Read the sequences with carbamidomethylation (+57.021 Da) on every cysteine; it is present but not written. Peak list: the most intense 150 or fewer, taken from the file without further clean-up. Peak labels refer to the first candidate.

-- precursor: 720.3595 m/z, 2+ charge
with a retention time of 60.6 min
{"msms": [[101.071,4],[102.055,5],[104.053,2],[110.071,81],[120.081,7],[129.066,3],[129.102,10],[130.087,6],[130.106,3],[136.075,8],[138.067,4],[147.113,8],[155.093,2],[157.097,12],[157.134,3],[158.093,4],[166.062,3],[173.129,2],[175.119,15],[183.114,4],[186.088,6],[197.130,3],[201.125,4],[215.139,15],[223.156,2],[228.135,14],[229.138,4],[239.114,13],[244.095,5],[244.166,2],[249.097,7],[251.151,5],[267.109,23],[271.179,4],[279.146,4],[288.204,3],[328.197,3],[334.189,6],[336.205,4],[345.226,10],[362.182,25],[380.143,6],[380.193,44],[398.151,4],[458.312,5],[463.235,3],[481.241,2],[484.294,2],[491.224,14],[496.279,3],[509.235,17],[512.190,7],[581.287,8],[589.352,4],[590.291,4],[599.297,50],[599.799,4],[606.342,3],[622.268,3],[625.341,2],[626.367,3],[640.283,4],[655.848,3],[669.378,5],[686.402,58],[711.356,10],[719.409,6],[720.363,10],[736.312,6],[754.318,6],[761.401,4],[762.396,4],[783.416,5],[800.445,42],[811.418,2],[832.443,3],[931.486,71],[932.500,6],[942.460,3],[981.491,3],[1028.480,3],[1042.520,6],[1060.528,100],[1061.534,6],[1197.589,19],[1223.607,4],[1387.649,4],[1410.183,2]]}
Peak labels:
ion	m/z
a1	102.055
M immonium	104.053
H immonium	110.071
y1-NH3	158.093
y1	175.119
a2	215.139
int. LH-CO	223.156
int. HE-CO	239.114
int. HE-H2O	249.097
int. LH	251.151
int. HE	267.109
y2-NH3	271.179
y2	288.204
y3-NH3	328.197
y3	345.226
b3-H2O	362.182
b3	380.193
int. HEM	398.151
y4	458.312
a4	481.241
b4-H2O	491.224
b4	509.235
int. HEMN	512.190
y5	589.352
y10-H2O++	590.291
y10++	599.297
y10++ iso1	599.799
b5-H2O	622.268
y6-NH3	669.378
y6	686.402
parent-H2O++	711.356
parent++	720.363
b6-H2O	736.312
b6	754.318
y7-NH3	783.416
y7	800.445
y8	931.486
y9-H2O	1042.520
y9	1060.528
y9 iso1	1061.534
y10	1197.589
Top candidate: ELHEMNPMLGLR
Match confidence: 0.99
Other candidates: none found
Mods: none
Molecular formula: C61H102N18O18S2
Theoretical neutral mass: 1438.7061 Da
Error: -1.1 ppm
Measured neutral mass: 1438.704 Da
Peptide ends: one end was not made by the enzyme
Order not fixed by the main ion series: E1-L2

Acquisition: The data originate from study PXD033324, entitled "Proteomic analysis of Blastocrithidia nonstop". Proteomic analysis of the trypanosomatid Blastocrithidia nonstop (strain p57), which uses an unusual genetic code, was carried out to confirm that in-frame stop codons are translated. there are no comparison groups. Sample details: organism: Blastocrithidia nonstop; strain: p57; material: cells; extract: tryptic peptides (FASP). Cleavage enzyme: trypsin. Note that the data were acquired on LTQ Orbitrap Elite with HCD fragmentation.